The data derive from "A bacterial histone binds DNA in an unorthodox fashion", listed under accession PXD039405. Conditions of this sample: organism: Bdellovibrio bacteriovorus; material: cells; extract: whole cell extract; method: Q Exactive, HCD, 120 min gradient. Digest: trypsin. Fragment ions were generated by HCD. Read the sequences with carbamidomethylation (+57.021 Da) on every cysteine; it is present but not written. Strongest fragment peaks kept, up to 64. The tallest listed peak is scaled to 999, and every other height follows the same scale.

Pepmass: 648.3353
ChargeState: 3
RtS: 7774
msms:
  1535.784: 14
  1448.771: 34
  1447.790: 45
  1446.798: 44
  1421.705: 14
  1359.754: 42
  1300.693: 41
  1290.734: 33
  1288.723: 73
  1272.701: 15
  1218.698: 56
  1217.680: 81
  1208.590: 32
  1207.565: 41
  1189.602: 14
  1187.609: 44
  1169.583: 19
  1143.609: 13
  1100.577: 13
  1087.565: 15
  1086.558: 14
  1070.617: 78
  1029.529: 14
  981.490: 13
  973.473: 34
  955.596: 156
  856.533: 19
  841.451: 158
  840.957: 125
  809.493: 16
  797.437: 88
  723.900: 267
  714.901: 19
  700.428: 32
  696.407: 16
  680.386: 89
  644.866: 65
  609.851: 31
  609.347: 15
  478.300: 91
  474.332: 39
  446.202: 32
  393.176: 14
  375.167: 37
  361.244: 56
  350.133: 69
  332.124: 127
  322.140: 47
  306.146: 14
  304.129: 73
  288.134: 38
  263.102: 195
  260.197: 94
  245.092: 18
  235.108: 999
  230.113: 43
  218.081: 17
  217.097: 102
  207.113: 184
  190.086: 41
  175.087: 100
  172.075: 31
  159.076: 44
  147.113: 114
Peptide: DFSFSAAFDVRPEITLK, firm
Modified residues: none; Theoretical neutral mass: 1941.9836 Da; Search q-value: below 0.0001; Protein match: Trigger factor (tig, Q6MH01); Organism: Bdellovibrio bacteriovorus; Measured neutral mass: 1941.984 Da
Fragment matches:
147.113 y1
260.197 y2
361.244 y3
474.332 y4
700.428 y6
856.533 y7
955.596 y8
478.300 y8²⁺
1070.617 y9
1217.680 y10
609.347 y10²⁺
1288.723 y11
644.866 y11²⁺
1359.754 y12
680.386 y12²⁺
1446.798 y13
723.900 y13²⁺
797.437 y14²⁺
840.957 y15²⁺
263.102 b2
350.133 b3
714.901 y13-H2O²⁺
245.092 b2-H2O
332.124 b3-H2O
235.108 a2
322.140 a3
159.076 int(SA)
230.113 int(SAA)
288.134 int(FSA-H2O)
306.146 int(FSA)
393.176 int(SFSA)
841.451 y15²⁺ 13C
1447.790 y13 13C